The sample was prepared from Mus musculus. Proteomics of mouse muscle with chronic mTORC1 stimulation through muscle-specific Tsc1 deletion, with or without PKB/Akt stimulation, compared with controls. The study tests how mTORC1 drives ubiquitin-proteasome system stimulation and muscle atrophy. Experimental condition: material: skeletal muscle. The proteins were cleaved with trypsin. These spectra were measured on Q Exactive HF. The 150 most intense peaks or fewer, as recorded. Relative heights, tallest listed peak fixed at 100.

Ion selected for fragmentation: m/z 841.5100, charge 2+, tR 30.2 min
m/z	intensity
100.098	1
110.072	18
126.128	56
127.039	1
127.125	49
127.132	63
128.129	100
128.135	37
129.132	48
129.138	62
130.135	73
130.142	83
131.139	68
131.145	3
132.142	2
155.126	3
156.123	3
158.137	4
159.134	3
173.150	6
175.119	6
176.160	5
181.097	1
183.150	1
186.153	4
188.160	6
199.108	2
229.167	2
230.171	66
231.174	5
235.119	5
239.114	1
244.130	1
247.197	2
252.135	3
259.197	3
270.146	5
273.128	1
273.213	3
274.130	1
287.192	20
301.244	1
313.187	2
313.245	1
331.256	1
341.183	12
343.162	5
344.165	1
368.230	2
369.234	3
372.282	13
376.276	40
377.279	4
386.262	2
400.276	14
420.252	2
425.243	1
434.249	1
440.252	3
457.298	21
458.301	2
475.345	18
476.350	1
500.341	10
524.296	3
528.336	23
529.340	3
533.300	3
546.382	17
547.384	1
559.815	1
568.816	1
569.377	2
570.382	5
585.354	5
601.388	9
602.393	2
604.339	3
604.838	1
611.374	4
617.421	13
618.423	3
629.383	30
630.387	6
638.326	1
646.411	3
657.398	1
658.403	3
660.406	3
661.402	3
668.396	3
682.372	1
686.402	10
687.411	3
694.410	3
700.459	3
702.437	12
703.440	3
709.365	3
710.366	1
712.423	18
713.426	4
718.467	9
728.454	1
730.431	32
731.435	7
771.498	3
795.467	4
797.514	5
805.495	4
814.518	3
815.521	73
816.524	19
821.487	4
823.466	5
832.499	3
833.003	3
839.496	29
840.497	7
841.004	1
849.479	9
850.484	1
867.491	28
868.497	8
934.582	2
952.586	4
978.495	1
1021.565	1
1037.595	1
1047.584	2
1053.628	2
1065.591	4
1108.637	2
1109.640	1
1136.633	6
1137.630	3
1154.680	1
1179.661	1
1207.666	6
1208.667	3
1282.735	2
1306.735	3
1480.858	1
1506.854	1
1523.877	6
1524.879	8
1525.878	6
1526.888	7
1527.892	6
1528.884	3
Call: [TMT6plex]-GLGATTHPTAAVK[TMT6plex]
Reliability: near certain, 99%
Other candidates: none
Mods: a TMT 6/10/11-plex tag on the N-terminus and a TMT 6/10/11-plex tag on K13 | Chemical formula: C69[13C]8H130N18[15N]2O21 | Calculated mass: 1680.9928 Da | Precursor error: +7.5 ppm | Share of listed intensity explained: 88% | From protein: Hexokinase-2 (Hk2, O08528) | Residues: 50-62 | Taxon: Mus musculus | Observed mass: 1681.005 Da
Peak annotations: 110.072 -> imm. H; 126.128 -> tag reporter; 127.125 -> tag reporter; 127.132 -> tag reporter; 128.129 -> tag reporter; 128.135 -> tag reporter; 129.132 -> tag reporter; 129.138 -> tag reporter; 130.135 -> tag reporter; 130.142 -> tag reporter; 131.139 -> tag reporter; 131.145 -> tag reporter; 132.142 -> tag reporter+i; 181.097 -> int(PT-H2O); 199.108 -> int(PT); 230.171 -> tag ion; 231.174 -> tag ion+i; 235.119 -> int(HP); 239.114 -> int(TH); 244.130 -> int(TAA); 252.135 -> int(PTA-H2O); 259.197 -> a1; 270.146 -> int(PTA); 287.192 -> b1; 341.183 -> int(PTAA); 372.282 -> a2; 376.276 -> y1; 377.279 -> y1+i; 400.276 -> b2; 425.243 -> b7-H2O²⁺; 434.249 -> b7²⁺; 440.252 -> int(PTAAV); 457.298 -> b3; 458.301 -> b3+i; 475.345 -> y2; 476.350 -> y2+i; 500.341 -> a4; 524.296 -> b9-H2O²⁺; 528.336 -> b4; 529.340 -> b4+i; 533.300 -> b9²⁺; 546.382 -> y3; 547.384 -> y3+i; 559.815 -> b10-H2O²⁺; 568.816 -> b10²⁺; 601.388 -> a5; 602.393 -> a5+i; 604.339 -> b11²⁺; 604.838 -> b11²⁺+i; 611.374 -> b5-H2O; 617.421 -> y4; 618.423 -> y4+i; 629.383 -> b5; 630.387 -> b5+i; 700.459 -> y5-H2O; 702.437 -> a6; 703.440 -> a6+i; 712.423 -> b6-H2O; 713.426 -> b6-H2O+i; 718.467 -> y5; 730.431 -> b6; 731.435 -> b6+i; 797.514 -> y6-H2O; 815.521 -> y6; 816.524 -> y6+i; 832.499 -> precursor-H2O²⁺; 833.003 -> precursor-H2O²⁺+i; 839.496 -> a7; 840.497 -> a7+i; 849.479 -> b7-H2O; 850.484 -> b7-H2O+i; 867.491 -> b7; 868.497 -> b7+i; 952.586 -> y7; 1037.595 -> a9; 1047.584 -> b9-H2O; 1053.628 -> y8; 1065.591 -> b9; 1108.637 -> a10; 1109.640 -> a10+i; 1136.633 -> b10; 1137.630 -> b10+i; 1154.680 -> y9; 1207.666 -> b11; 1208.667 -> b11+i; 1282.735 -> y11; 1306.735 -> b12